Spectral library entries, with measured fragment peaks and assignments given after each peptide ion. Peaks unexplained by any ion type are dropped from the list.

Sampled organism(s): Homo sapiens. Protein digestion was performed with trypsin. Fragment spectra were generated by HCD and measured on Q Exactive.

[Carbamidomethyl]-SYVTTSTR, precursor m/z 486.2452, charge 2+
280.1289   999 <a2>; 664.3629   963 <y6>
565.2935   724 <y5>; 136.0757   428 <Y immonium>
175.1189   255 <y1>; 308.1238   236 <b2>
464.2455   154 <y4>; 827.4296   109 <y7>
158.0923   78 <y1-NH3>; 224.1146   59 <y4-NH3++>
646.3559   57 <y6-H2O>; 346.1725   57 <y3-NH3>
363.1990   54 <y3>; 173.1283   51 <int. VT-CO>
290.1132   47 <b2-H2O>; 259.1404   37 <y2-NH3>
201.1234   32 <int. VT>; 647.3369   30 <y6-NH3>
548.2662   30 <y5-NH3>; 447.2181   28 <y4-NH3>
276.1648   25 <y2>; 407.1938   25 <b3>
547.2847   15 <y5-H2O>; 157.1082   13 <y1-H2O>
Probability correct: 85%